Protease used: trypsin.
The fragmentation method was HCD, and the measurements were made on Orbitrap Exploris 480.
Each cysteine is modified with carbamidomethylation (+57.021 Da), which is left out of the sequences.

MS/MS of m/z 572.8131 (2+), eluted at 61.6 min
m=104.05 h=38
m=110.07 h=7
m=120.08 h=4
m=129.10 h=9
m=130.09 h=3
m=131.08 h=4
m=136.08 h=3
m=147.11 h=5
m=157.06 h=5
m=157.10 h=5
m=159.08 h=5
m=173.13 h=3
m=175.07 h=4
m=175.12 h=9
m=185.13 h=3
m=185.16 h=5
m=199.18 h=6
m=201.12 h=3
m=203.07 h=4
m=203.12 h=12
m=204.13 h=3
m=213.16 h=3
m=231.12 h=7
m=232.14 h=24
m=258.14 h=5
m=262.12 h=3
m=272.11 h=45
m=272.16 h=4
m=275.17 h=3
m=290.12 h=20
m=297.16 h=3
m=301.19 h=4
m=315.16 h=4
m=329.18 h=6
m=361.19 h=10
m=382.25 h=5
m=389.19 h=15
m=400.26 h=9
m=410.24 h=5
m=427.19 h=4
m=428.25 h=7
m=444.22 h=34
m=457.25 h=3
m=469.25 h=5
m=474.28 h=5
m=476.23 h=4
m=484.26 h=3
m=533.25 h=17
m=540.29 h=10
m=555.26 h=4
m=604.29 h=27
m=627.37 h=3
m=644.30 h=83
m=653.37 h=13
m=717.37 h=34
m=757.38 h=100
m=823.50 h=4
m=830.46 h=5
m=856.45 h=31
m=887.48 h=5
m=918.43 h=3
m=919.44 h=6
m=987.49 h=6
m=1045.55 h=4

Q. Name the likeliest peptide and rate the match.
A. VGTGIIAGGPM[Oxidation]R
Confidence in the match: almost certain
Close rivals: none

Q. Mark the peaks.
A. y_1 +R (175.12) | y_4 +GPM[Oxidation] (476.23) | y_5 +G (533.25) | y_6 +A (604.29) | y_7 +I (717.37) | y_8 +I (830.46) | y_9 +G (887.48) | y_11 +GT (1045.55) | b_2 +VG (157.10) | b_3 +T (258.14) | b_4 +G (315.16) | b_5 +I (428.25) | y_5-CH4SO (469.25) | y_6-CH4SO (540.29) | y_7-CH4SO (653.37) | b_4-H2O (297.16) | b_5-H2O (410.24) | a_2 (129.10) | a_5 (400.26) | TGI internal (272.16) | GTGI internal (329.18) | Imm-M (104.05)
Apparently also in the isolation window: GTMVLAEPDGR, charge 2, m/z 573.28; its peaks: b_2 (159.08) | y_2 (232.14) | b_3 (290.12) | b_4 (389.19) | y_4 (444.22) | y_6 (644.30) | y_7 (757.38) | y_8 (856.45) | y_9 (987.49)